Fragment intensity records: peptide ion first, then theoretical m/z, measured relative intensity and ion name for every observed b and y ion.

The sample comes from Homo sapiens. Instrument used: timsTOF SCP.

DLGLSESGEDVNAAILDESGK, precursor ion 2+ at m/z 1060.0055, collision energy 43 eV
204.134 (260) <y2>
229.118 (457) <b2>
286.140 (999) <b3>
291.166 (422) <y3>
399.224 (274) <b4>
420.209 (317) <y4>
486.256 (566) <b5>
535.236 (285) <y5>
615.298 (310) <b6>
648.320 (658) <y6>
702.330 (482) <b7>
759.352 (292) <b8>
761.404 (573) <y7>
832.441 (338) <y8>
888.395 (236) <b9>
903.478 (63) <y9>
1003.421 (250) <b10>
1017.521 (676) <y10>
1102.490 (95) <b11>
1116.589 (155) <y11>
1216.533 (176) <b12>
1231.616 (113) <y12>
1287.570 (172) <b13>
1360.659 (320) <y13>
1417.681 (98) <y14>
1471.691 (436) <b15>
1504.713 (91) <y15>

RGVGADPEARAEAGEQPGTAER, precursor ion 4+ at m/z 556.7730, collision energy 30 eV
315.664 (322) <y6^2+>
327.172 (97) <b7^2+>
370.220 (223) <b4>
375.199 (300) <y3>
441.257 (392) <b5>
476.246 (352) <y4>
533.268 (536) <y5>
540.781 (27) <b11^2+>
556.284 (721) <b6>
605.302 (248) <b12^2+>
630.321 (862) <y6>
640.821 (248) <b13^2+>
669.331 (999) <b14^2+>
686.334 (161) <y13^2+>
721.853 (216) <y14^2+>
733.853 (486) <b15^2+>
758.379 (226) <y7>
782.379 (22) <b8>
786.374 (79) <y15^2+>
797.882 (525) <b16^2+>

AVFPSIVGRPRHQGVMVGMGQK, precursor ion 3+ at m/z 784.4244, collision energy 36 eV
463.233 (369) <y4>
520.255 (300) <y5>
750.364 (484) <y7>
819.427 (699) <y15^2+>
916.509 (891) <b17^2+>
945.020 (507) <b18^2+>
969.020 (584) <y18^2+>
1010.540 (676) <b19^2+>
1017.546 (876) <y19^2+>
1091.080 (999) <y20^2+>
1103.080 (738) <b21^2+>

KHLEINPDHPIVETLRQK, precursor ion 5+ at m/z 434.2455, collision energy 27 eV
379.245 (477) <b3>
387.727 (967) <y6^2+>
431.272 (522) <y3>
437.261 (786) <y7^2+>
493.803 (748) <y8^2+>
508.288 (999) <b4>
542.330 (774) <y9^2+>
542.780 (593) <b9^2+>
544.357 (567) <y4>
591.307 (503) <b10^2+>
610.859 (586) <y10^2+>
621.372 (625) <b5>
645.404 (599) <y5>
668.373 (722) <y11^2+>
735.415 (528) <b6>
774.447 (632) <y6>
873.515 (567) <y7>
947.495 (509) <b8>
986.599 (174) <y8>
1083.652 (528) <y9>

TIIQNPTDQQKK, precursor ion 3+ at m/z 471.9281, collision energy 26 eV
215.139 (244) <b2>
275.208 (192) <y2>
328.223 (306) <b3>
374.203 (227) <y6^2+>
403.266 (234) <y3>
422.730 (565) <y7^2+>
456.282 (150) <b4>
479.751 (919) <y8^2+>
531.325 (419) <y4>
543.781 (889) <y9^2+>
570.325 (219) <b5>
600.323 (932) <y10^2+>
646.352 (252) <y5>
656.865 (316) <y11^2+>
747.400 (269) <y6>
844.452 (999) <y7>
958.495 (244) <y8>
1086.554 (152) <y9>

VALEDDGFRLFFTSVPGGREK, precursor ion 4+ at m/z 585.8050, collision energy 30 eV
284.197 (353) <b3>
322.180 (422) <y6^2+>
371.714 (552) <y7^2+>
413.239 (227) <b4>
415.230 (171) <y8^2+>
465.754 (402) <y9^2+>
489.278 (215) <y4>
502.246 (325) <b9^2+>
528.266 (374) <b5>
546.299 (366) <y5>
558.788 (463) <b10^2+>
632.322 (292) <b11^2+>
643.352 (999) <y6>
742.421 (272) <y7>
829.453 (134) <y8>
930.500 (235) <y9>
964.487 (329) <y17^2+>
1003.484 (248) <b9>
1029.008 (317) <y18^2+>
1697.853 (37) <b15>

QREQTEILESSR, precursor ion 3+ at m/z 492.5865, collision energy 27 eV
285.167 (398) <b2>
322.162 (385) <b5^2+>
349.183 (252) <y3>
386.683 (407) <b6^2+>
414.210 (999) <b3>
478.226 (787) <y4>
542.268 (623) <b4>
591.310 (946) <y5>
643.316 (451) <b5>
674.347 (486) <y11^2+>
704.394 (283) <y6>
772.358 (407) <b6>
833.436 (252) <y7>
885.442 (292) <b7>
934.484 (141) <y8>

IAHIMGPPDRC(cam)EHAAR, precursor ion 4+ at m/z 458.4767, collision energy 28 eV
317.193 (373) <y3>
322.187 (386) <b3>
435.271 (316) <b4>
450.217 (240) <y7^2+>
454.252 (342) <y4>
556.257 (529) <y9^2+>
583.295 (277) <y5>
604.783 (115) <y10^2+>
623.333 (232) <b6>
633.294 (305) <y11^2+>
698.814 (999) <y12^2+>
743.325 (198) <y6>
755.356 (323) <y13^2+>

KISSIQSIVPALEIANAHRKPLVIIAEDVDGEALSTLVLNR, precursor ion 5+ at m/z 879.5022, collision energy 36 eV
242.186 (51) <b2>
289.162 (211) <y2>
401.743 (542) <y7^2+>
402.246 (839) <y3>
416.250 (360) <b4>
429.258 (554) <b8^2+>
458.285 (554) <y8^2+>
501.314 (617) <y4>
614.398 (331) <y5>
644.349 (525) <y12^2+>
715.446 (411) <y6>
744.425 (200) <b7>
802.478 (999) <y7>
857.509 (365) <b8>
915.562 (394) <y8>
937.031 (394) <b18^2+>
956.578 (303) <b9>
986.599 (308) <y9>

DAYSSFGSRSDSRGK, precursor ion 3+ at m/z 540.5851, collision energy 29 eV
350.135 (246) <b3>
437.167 (209) <b4>
447.267 (219) <y4>
475.244 (235) <y9^2+>
548.778 (413) <y10^2+>
562.294 (84) <y5>
592.294 (434) <y11^2+>
635.810 (999) <y12^2+>
717.342 (293) <y13^2+>
752.861 (235) <y14^2+>

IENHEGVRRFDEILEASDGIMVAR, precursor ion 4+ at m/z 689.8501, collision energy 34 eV
345.224 (955) <y3>
476.265 (999) <y4>
589.349 (831) <y5>
646.370 (518) <y6>
741.858 (663) <b12^2+>
761.397 (729) <y7>
798.400 (912) <b13^2+>
848.429 (904) <y8>
854.942 (613) <b14^2+>
919.463 (817) <b15^2+>
919.467 (146) <y9>
954.982 (460) <b16^2+>
1048.509 (284) <y10>
1084.522 (591) <b19^2+>
1200.608 (66) <y21^2+>
1206.584 (722) <b21^2+>

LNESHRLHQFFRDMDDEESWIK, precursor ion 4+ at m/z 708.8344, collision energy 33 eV
228.134 (727) <b2>
260.197 (287) <y2>
357.177 (536) <b3>
369.188 (705) <b6^2+>
425.730 (874) <b7^2+>
444.209 (610) <b4>
446.276 (316) <y3>
494.260 (918) <b8^2+>
533.308 (830) <y4>
705.357 (485) <b11^2+>
785.846 (632) <y12^2+>
791.393 (294) <y6>
840.921 (999) <b13^2+>
859.380 (816) <y13^2+>
906.442 (830) <b14^2+>
923.409 (852) <y14^2+>
1085.990 (720) <b17^2+>
1194.027 (382) <b19^2+>
1195.061 (771) <y18^2+>
1262.639 (595) <b10>

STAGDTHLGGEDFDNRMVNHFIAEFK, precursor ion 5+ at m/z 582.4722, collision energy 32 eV
294.181 (483) <y2>
423.224 (999) <y3>
446.240 (555) <y7^2+>
494.261 (581) <y4>
607.345 (640) <y5>
754.413 (431) <y6>
1120.034 (575) <y19^2+>